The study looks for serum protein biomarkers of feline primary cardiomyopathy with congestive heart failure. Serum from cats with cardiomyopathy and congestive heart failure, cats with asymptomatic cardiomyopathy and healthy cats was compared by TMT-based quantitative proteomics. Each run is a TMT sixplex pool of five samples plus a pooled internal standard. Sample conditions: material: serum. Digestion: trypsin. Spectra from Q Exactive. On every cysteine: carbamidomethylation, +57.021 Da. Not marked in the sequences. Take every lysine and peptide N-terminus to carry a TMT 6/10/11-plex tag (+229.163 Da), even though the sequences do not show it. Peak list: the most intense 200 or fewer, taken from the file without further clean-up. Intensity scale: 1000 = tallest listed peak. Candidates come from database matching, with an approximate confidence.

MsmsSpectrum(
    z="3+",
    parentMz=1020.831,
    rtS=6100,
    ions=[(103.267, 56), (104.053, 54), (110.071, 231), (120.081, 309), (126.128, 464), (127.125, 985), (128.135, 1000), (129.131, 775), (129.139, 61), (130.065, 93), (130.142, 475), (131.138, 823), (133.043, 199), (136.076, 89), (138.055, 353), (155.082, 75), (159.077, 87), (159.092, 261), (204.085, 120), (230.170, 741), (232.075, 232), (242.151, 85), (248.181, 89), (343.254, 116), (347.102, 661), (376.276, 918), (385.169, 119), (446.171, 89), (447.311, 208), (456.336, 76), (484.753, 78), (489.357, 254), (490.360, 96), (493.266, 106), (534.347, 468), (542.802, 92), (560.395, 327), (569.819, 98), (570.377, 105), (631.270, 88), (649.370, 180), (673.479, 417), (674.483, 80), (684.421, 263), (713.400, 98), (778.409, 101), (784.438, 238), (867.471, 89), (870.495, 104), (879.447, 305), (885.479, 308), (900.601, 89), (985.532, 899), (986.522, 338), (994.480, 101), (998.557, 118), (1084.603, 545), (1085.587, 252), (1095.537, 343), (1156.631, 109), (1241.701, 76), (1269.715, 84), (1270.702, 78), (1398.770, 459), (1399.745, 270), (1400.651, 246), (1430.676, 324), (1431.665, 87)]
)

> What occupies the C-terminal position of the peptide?
Residue: lysine (K).

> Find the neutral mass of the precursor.
3059.471 Da = 3 × (m/z − 1.00728).

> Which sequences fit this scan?
LLNNWDVCADMVGTFTDTEDSAK, probability 99%

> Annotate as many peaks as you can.
104.053 (immonium M); 120.081 (immonium F); 126.128 (tag reporter); 127.125 (tag reporter); 128.135 (tag reporter); 129.131 (tag reporter); 129.139 (tag reporter); 130.142 (tag reporter); 131.138 (tag reporter); 133.043 (immonium C(cam)); 159.077 (int. GT); 159.092 (immonium W); 230.170 (tag ion); 232.075 (int. CA); 343.254 (b1); 347.102 (int. CAD); 376.276 (y1); 446.171 (int. DVCA); 447.311 (y2); 456.336 (b2); 534.347 (y3); 570.377 (b3); 649.370 (y4); 684.421 (b4); 778.409 (y5); 870.495 (b5); 879.447 (y6); 985.532 (b6); 994.480 (y7); 1084.603 (b7); 1095.537 (y8); 1400.651 (y11); 1430.676 (b10)

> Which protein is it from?
Retinol binding protein 4 (RBP4, M5AXY1), residues 81 to 103.